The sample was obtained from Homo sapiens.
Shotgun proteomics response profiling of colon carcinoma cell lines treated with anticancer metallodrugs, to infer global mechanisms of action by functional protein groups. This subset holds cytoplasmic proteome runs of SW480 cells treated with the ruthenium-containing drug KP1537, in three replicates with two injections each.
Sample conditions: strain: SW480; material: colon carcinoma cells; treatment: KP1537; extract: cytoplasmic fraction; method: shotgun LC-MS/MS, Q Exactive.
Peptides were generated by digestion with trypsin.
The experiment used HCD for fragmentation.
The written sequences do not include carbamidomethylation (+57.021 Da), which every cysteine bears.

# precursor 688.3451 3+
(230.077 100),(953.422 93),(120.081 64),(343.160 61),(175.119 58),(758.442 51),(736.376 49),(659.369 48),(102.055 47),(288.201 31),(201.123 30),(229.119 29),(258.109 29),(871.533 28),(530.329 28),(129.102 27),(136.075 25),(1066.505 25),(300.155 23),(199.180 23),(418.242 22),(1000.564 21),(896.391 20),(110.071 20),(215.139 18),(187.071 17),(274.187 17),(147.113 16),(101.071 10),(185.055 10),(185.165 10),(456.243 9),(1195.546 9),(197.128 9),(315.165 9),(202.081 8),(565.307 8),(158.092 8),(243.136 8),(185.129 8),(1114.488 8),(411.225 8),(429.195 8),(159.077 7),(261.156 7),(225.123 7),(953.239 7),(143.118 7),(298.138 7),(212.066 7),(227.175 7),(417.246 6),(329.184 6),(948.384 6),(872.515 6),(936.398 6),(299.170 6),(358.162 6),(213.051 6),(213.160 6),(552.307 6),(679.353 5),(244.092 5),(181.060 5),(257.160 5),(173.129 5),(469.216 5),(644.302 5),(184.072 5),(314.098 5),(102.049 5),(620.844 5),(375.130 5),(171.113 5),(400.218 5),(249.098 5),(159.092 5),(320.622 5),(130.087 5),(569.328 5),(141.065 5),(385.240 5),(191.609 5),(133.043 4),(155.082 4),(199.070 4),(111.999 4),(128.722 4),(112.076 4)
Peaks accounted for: 175.119 [y1 +R]; 274.187 [y2 +V]; 418.242 [y4 +GS]; 565.307 [y5 +F]; 679.353 [y6 +N]; 736.376 [y7 +G]; 896.391 [y8 +C]; 953.422 [y9 +G]; 1066.505 [y10 +L]; 1195.546 [y11 +E]; 230.077 [b2 +DN]; 343.160 [b3 +L]; 456.243 [b4 +L]; 569.328 [b5 +I]; 158.092 [y1-NH3]; 257.160 [y2-NH3]; 936.398 [y9-NH3]; 212.066 [b2-H2O]; 213.051 [b2-NH3]; 552.307 [b5-NH3]; 202.081 [a2]; 315.165 [a3]; 143.118 [internal-LG-CO]; 159.077 [internal-AD-CO]; 171.113 [internal-LG]; 185.129 [internal-IA]; 187.071 [internal-AD]; 199.180 [internal-LL-CO]; 201.123 [internal-DI-CO]; 215.139 [internal-IE-CO]; 225.123 [internal-IE-H2O]; 227.175 [internal-LL]; 229.119 [internal-DI]; 243.136 [internal-IE]; 300.155 [internal-IAD]; 358.162 [internal-DIE]; 429.195 [internal-ADIE]; 102.055 [immonium E]; 120.081 [immonium F]; 133.043 [immonium C(cam)]
Peptide call: DNLLIADIELGCGNFGSVR, high, 99%
Molecular formula: C88H143N25O30S
Calculated mass: 2062.0153 Da
Error: -0.9 ppm
Explained intensity: 61%
Protein: Tyrosine-protein kinase ZAP-70 (ZAP70, P43403)
Location: 335-353